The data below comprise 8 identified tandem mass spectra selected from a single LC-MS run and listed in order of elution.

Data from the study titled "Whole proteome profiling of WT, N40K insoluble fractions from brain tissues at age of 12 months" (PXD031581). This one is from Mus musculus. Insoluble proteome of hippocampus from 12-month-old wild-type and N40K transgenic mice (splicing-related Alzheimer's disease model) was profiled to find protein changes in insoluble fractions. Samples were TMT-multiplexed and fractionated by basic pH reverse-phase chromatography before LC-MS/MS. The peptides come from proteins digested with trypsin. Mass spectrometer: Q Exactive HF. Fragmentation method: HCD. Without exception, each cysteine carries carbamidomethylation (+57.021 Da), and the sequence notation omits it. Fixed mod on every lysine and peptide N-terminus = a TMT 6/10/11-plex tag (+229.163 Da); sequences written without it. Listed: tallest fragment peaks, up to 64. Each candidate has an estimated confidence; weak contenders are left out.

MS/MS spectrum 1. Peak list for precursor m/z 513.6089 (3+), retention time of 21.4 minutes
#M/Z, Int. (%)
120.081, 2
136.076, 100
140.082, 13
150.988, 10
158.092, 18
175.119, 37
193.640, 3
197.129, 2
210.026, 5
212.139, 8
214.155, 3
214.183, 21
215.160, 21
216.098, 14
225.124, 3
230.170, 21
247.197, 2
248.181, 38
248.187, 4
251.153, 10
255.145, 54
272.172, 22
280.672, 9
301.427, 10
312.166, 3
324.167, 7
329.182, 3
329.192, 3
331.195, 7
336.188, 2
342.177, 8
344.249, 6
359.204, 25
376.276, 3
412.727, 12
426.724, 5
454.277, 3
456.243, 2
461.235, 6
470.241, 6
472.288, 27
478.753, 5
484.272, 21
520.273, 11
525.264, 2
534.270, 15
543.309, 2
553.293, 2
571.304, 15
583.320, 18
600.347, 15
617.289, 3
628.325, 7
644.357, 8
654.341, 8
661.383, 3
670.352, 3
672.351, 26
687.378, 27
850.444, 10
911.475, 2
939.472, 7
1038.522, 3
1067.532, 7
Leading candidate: RDSTYSQLSPR - 99%
PTMs: only the fixed ones; Theoretical neutral mass: 1537.8052 Da; Mass error: -0.2 ppm; Residues the ladder does not order: S3-T4
Peak assignments: 136.076 (Imm-Y) | 158.092 (y1-NH3) | 175.119 (y1) | 193.640 (b1++) | 216.098 (int SQ) | 230.170 (whole tag) | 251.153 (b2++) | 255.145 (y2-NH3) | 272.172 (y2) | 329.182 (int SQL) | 336.188 (b4-H2O++) | 342.177 (y3-NH3) | 359.204 (y3) | 426.724 (b5++) | 454.277 (y4-H2O) | 461.235 (b6-H2O++) | 470.241 (b6++) | 472.288 (y4) | 484.272 (b2-NH3) | 525.264 (b7-H2O++) | 534.270 (b7++) | 571.304 (b3-NH3) | 583.320 (y5-NH3) | 600.347 (y5) | 670.352 (y6-NH3) | 672.351 (b4-NH3) | 687.378 (y6) | 850.444 (y7) | 911.475 (a6) | 939.472 (b6) | 1038.522 (y9) | 1067.532 (b7)

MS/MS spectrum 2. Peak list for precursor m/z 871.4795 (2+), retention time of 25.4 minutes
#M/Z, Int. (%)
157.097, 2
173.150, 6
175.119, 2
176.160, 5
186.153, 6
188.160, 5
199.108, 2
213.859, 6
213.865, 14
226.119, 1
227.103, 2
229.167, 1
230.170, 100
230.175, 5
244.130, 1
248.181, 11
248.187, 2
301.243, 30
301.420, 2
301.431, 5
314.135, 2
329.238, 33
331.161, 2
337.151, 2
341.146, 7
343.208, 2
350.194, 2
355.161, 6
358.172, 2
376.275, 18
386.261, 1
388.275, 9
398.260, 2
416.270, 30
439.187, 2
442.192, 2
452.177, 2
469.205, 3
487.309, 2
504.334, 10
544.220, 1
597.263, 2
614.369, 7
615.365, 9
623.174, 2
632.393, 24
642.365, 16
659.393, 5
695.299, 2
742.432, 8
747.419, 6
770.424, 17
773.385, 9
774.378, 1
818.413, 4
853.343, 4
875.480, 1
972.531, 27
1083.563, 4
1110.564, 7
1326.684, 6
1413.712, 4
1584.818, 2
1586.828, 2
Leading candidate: VSPEQPQDQQK - 99%
PTMs: only the fixed ones; Theoretical neutral mass: 1740.9412 Da; Mass error: +1.9 ppm; Residues the ladder does not order: P3-E4
Peak assignments: 199.108 (int PE-CO) | 226.119 (int QP) | 227.103 (int PE) | 230.170 (whole tag) | 301.243 (a1) | 314.135 (int SPE) | 329.238 (b1) | 337.151 (int PEQ-H2O) | 341.146 (int PQD) | 355.161 (int PEQ) | 376.275 (y1) | 388.275 (a2) | 398.260 (b2-H2O) | 416.270 (b2) | 442.192 (int SPEQ) | 469.205 (int QPQD) | 487.309 (y2-NH3) | 504.334 (y2) | 597.263 (int PQDQQ) | 614.369 (a4) | 615.365 (y3-NH3) | 632.393 (y3) | 642.365 (b4) | 695.299 (int PEQPQD) | 742.432 (a5) | 747.419 (y4) | 770.424 (b5) | 875.480 (y5) | 972.531 (y6) | 1083.563 (y7-NH3) | 1110.564 (b8) | 1326.684 (y9) | 1413.712 (y10)

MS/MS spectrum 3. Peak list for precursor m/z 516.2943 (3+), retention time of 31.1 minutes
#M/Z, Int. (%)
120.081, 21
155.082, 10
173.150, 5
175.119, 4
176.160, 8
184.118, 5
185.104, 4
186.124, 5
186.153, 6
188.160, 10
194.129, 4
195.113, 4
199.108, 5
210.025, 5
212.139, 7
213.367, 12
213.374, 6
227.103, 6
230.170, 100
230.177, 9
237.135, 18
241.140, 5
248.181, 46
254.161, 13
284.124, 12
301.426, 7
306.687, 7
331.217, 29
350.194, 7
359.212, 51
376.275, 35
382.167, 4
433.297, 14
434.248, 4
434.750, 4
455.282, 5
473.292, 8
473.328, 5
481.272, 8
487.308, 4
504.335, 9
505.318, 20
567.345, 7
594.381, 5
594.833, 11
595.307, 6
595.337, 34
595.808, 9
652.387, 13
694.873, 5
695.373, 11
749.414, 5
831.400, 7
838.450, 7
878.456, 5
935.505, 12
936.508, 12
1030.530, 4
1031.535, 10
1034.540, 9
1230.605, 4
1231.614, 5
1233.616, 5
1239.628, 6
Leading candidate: EPRPGEFEK - 99%
PTMs: only the fixed ones; Theoretical neutral mass: 1545.8557 Da; Mass error: +3.5 ppm; Residues the ladder does not order: P2-R3, G5-E6
Peak assignments: 120.081 (Imm-F) | 230.170 (whole tag) | 284.124 (int PGE) | 306.687 (b3++) | 331.217 (a1) | 359.212 (b1) | 376.275 (y1) | 487.308 (y2-H2O) | 505.318 (y2) | 594.833 (y8++) | 595.337 (b3-NH3) | 652.387 (y3) | 749.414 (b5-NH3) | 838.450 (y5) | 878.456 (b6-NH3) | 935.505 (y6) | 936.508 (y6 iso1)

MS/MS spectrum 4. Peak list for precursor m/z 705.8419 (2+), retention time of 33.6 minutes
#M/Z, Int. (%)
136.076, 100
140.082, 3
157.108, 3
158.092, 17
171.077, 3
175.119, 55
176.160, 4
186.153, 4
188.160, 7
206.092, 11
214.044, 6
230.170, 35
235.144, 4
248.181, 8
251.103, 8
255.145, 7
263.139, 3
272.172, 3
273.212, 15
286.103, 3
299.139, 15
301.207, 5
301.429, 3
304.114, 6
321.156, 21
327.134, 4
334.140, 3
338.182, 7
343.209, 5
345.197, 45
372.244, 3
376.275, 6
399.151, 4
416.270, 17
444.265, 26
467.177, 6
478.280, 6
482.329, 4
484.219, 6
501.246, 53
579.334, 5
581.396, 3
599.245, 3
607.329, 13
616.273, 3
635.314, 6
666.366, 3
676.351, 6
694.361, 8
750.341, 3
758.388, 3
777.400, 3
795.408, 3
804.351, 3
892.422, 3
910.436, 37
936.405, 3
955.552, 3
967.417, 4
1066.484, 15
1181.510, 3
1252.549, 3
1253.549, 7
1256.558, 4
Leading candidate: DVYSTDYYR - 99%
PTMs: only the fixed ones; Theoretical neutral mass: 1409.6666 Da; Mass error: +1.9 ppm; Residues the ladder does not order: none
Peak assignments: 136.076 (Imm-Y) | 157.108 (y1-H2O) | 158.092 (y1-NH3) | 175.119 (y1) | 230.170 (whole tag) | 235.144 (int VY-CO) | 251.103 (int YS) | 263.139 (int VY) | 286.103 (int STD-H2O) | 299.139 (int YY-CO) | 304.114 (int STD) | 321.156 (y2-NH3) | 327.134 (int YY) | 338.182 (y2) | 345.197 (b1) | 416.270 (a2) | 444.265 (b2) | 467.177 (int YSTD) | 501.246 (y3) | 579.334 (a3) | 599.245 (y4-NH3) | 607.329 (b3) | 616.273 (y4) | 666.366 (a4) | 676.351 (b4-H2O) | 694.361 (b4) | 777.400 (b5-H2O) | 795.408 (b5) | 804.351 (y6) | 892.422 (b6-H2O) | 910.436 (b6) | 967.417 (y7) | 1066.484 (y8)

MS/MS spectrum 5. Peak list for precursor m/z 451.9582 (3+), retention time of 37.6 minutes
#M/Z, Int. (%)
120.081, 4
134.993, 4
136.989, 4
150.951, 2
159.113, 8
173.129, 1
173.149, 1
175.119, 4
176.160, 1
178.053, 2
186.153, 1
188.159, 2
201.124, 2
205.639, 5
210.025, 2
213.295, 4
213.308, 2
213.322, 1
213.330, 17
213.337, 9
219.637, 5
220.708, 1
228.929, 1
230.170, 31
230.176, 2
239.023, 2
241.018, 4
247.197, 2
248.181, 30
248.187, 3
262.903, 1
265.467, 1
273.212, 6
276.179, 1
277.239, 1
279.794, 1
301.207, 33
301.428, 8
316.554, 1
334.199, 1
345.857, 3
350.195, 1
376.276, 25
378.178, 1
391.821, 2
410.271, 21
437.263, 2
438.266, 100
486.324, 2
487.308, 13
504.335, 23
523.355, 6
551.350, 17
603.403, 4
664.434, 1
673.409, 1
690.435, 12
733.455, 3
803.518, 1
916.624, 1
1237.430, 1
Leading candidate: AHILSVQK - 99%
PTMs: only the fixed ones; Theoretical neutral mass: 1352.8546 Da; Mass error: -1.3 ppm; Residues the ladder does not order: none
Peak assignments: 173.129 (int LS-CO) | 201.124 (int LS) | 219.637 (b2++) | 230.170 (whole tag) | 273.212 (a1) | 276.179 (b3++) | 301.207 (b1) | 376.276 (y1) | 410.271 (a2) | 438.266 (b2) | 486.324 (y2-H2O) | 487.308 (y2-NH3) | 504.335 (y2) | 523.355 (a3) | 551.350 (b3) | 603.403 (y3) | 664.434 (b4) | 673.409 (y4-NH3) | 690.435 (y4) | 733.455 (b5-H2O) | 803.518 (y5)

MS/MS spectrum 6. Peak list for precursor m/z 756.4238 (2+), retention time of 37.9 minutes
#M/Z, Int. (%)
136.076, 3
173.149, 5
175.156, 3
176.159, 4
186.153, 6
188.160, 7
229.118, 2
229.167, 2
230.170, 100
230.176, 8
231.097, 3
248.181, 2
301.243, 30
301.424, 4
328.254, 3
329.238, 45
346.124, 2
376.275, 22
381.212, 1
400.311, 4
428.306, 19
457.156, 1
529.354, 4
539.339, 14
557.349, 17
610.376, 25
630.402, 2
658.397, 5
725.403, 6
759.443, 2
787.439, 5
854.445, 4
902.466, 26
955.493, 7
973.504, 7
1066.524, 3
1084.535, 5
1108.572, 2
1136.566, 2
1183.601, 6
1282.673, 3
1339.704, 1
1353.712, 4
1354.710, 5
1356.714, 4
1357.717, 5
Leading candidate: VVETEDAYK - 99%
PTMs: only the fixed ones; Theoretical neutral mass: 1510.8285 Da; Mass error: +3.0 ppm; Residues the ladder does not order: none
Peak assignments: 136.076 (Imm-Y) | 229.118 (int VE) | 230.170 (whole tag) | 231.097 (int ET) | 301.243 (a1) | 329.238 (b1) | 346.124 (int TED) | 376.275 (y1) | 400.311 (a2) | 428.306 (b2) | 529.354 (a3) | 539.339 (y2) | 557.349 (b3) | 610.376 (y3) | 630.402 (a4) | 658.397 (b4) | 725.403 (y4) | 759.443 (a5) | 787.439 (b5) | 854.445 (y5) | 902.466 (b6) | 955.493 (y6) | 973.504 (b7) | 1066.524 (y7-H2O) | 1084.535 (y7) | 1108.572 (a8) | 1136.566 (b8) | 1183.601 (y8)

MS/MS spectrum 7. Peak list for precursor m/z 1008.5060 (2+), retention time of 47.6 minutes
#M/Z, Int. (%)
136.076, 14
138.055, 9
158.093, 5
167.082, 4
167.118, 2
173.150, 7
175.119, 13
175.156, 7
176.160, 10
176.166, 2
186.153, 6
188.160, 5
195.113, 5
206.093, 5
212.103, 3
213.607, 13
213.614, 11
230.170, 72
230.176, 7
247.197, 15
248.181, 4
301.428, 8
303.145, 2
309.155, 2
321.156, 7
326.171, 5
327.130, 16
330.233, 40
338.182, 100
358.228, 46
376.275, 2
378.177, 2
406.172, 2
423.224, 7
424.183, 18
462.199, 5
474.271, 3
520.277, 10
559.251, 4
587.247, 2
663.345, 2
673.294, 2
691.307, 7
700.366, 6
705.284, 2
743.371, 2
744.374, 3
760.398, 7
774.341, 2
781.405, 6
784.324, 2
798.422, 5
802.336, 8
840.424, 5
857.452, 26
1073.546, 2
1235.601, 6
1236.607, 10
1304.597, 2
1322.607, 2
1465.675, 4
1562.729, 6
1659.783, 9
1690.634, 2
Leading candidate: QPPGGDYSQPPPLDYR - 90%
PTMs: only the fixed ones; Theoretical neutral mass: 2014.9951 Da; Mass error: +1.1 ppm; Residues the ladder does not order: P2-D6, Y7-Q9, P12-D14
Peak assignments: 136.076 (Imm-Y) | 158.093 (y1-NH3) | 167.118 (int PP-CO) | 175.119 (y1) | 195.113 (int PP) | 212.103 (int PGG) | 230.170 (whole tag) | 309.155 (int PPGG) | 321.156 (y2-NH3) | 326.171 (int PLD) | 327.130 (int PGGD) | 330.233 (a1) | 338.182 (y2) | 358.228 (b1) | 423.224 (int PPLD) | 424.183 (int PPGGD) | 520.277 (int PPPLD) | 587.247 (int PPGGDY) | 663.345 (y5) | 743.371 (y6-NH3) | 760.398 (y6) | 781.405 (b6) | 840.424 (y7-NH3) | 857.452 (y7) | 1235.601 (y10) | 1236.607 (y10 iso1)

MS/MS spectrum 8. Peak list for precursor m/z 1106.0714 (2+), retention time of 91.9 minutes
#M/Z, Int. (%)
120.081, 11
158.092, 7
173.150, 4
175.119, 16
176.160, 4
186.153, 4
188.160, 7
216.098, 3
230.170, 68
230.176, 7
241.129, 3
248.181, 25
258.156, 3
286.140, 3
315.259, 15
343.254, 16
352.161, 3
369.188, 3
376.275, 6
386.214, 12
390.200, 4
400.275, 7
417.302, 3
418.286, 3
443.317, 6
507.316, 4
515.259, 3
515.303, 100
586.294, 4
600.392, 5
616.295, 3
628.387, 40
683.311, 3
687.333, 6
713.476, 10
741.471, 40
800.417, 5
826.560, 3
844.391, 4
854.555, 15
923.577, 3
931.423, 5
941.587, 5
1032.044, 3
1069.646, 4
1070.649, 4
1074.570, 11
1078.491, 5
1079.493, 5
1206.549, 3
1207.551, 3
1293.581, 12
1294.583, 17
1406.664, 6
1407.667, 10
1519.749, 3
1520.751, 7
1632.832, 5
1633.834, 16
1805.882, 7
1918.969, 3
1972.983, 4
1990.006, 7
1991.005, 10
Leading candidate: LGDLLISQFSGSNAEQM[Oxidation]R - 99%
PTMs: oxidation on M17; Theoretical neutral mass: 2210.1204 Da; Mass error: +3.5 ppm; Residues the ladder does not order: F9-M17
Peak assignments: 120.081 (Imm-F) | 158.092 (y1-NH3) | 175.119 (y1) | 216.098 (int SQ) | 230.170 (whole tag) | 258.156 (y2-CH4SO) | 286.140 (int GDL) | 315.259 (a1) | 343.254 (b1) | 386.214 (y3-CH4SO) | 400.275 (b2) | 515.259 (y4-CH4SO) | 515.303 (b3) | 586.294 (y5-CH4SO) | 600.392 (a4) | 628.387 (b4) | 713.476 (a5) | 741.471 (b5) | 826.560 (a6) | 844.391 (y8-CH4SO) | 854.555 (b6) | 923.577 (b7-H2O) | 931.423 (y9-CH4SO) | 941.587 (b7) | 1069.646 (b8) | 1070.649 (b8 iso1) | 1078.491 (y10-CH4SO) | 1079.493 (y10-CH4SO iso1) | 1206.549 (y11-CH4SO) | 1207.551 (y11-CH4SO iso1) | 1293.581 (y12-CH4SO) | 1294.583 (y12-CH4SO iso1) | 1406.664 (y13-CH4SO) | 1407.667 (y13-CH4SO iso1) | 1519.749 (y14-CH4SO) | 1632.832 (y15-CH4SO)